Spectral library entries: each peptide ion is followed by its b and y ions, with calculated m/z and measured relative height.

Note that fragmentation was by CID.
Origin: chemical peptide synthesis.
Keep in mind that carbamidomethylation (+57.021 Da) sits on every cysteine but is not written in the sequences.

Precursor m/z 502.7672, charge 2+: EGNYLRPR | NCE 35
peak 175.119 / 46 = y1
peak 187.071 / 8 = b2
peak 271.182 / 13 = y4²⁺
peak 272.172 / 184 = y2
peak 301.114 / 31 = b3
peak 352.714 / 45 = y5²⁺
peak 367.185 / 2 = b6²⁺
peak 409.735 / 50 = y6²⁺
peak 428.273 / 34 = y3
peak 438.246 / 999 = y7²⁺
peak 464.178 / 38 = b4
peak 541.357 / 47 = y4
peak 577.262 / 8 = b5
peak 704.420 / 18 = y5
peak 733.363 / 108 = b6
peak 818.463 / 4 = y6
peak 830.416 / 39 = b7
peak 875.485 / 3 = y7

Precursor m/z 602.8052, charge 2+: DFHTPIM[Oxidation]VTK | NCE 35
peak 248.160 / 35 = y2
peak 263.103 / 9 = b2
peak 347.229 / 21 = y3
peak 356.177 / 11 = b6²⁺
peak 400.162 / 333 = b3
peak 403.228 / 5 = y7²⁺
peak 429.694 / 15 = b7²⁺
peak 471.758 / 999 = y8²⁺
peak 479.229 / 15 = b8²⁺
peak 494.264 / 38 = y4
peak 501.209 / 447 = b4
peak 529.752 / 27 = b9²⁺
peak 545.292 / 528 = y9²⁺
peak 607.348 / 2 = y5
peak 704.401 / 944 = y6
peak 711.346 / 19 = b6
peak 805.449 / 757 = y7
peak 858.381 / 28 = b7
peak 942.508 / 53 = y8
peak 957.450 / 58 = b8
peak 1058.498 / 42 = b9

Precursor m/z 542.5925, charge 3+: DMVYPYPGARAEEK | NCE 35
peak 203.103 / 1 = y3²⁺
peak 247.075 / 176 = b2
peak 276.155 / 4 = y2
peak 346.143 / 152 = b3
peak 429.227 / 8 = y8²⁺
peak 476.235 / 1 = y4
peak 509.206 / 98 = b4
peak 559.285 / 482 = y10²⁺
peak 575.771 / 1 = b10²⁺
peak 606.259 / 5 = b5
peak 632.336 / 1 = y5
peak 640.817 / 999 = y11²⁺
peak 675.811 / 6 = b12²⁺
peak 690.351 / 814 = y12²⁺
peak 703.373 / 1 = y6
peak 740.332 / 2 = b13²⁺
peak 769.323 / 1 = b6
peak 857.448 / 4 = y8
peak 1117.564 / 1 = y10
peak 1350.615 / 1 = b12